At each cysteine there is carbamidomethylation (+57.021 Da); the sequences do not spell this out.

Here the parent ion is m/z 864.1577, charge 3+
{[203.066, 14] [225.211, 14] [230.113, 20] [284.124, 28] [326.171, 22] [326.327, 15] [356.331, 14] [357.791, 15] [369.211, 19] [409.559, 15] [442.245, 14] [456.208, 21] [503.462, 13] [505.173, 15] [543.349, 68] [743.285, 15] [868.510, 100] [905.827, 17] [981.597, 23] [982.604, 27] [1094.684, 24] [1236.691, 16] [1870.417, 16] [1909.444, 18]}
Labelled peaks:
| m/z | ion |
|---|---|
| 543.35 | y5 |
| 868.51 | y8 |
| 981.60 | y9 |
| 1094.68 | y10 |
| 203.07 | b2 |
| 456.21 | b5-H2O |
| 284.12 | internal PEG |
| 326.17 | internal PLD |
| 982.60 | y9 isotope |
Putative IDs:
* SDASIAIEIVTPEGIILPLDPVSLK, probability 60%

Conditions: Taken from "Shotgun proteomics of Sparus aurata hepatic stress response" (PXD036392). The sample material stems from Sparus aurata. Recorded for this sample: material: liver; trial: overcrowding; time: 54 days. The protease used was trypsin. Instrument used: Q Exactive.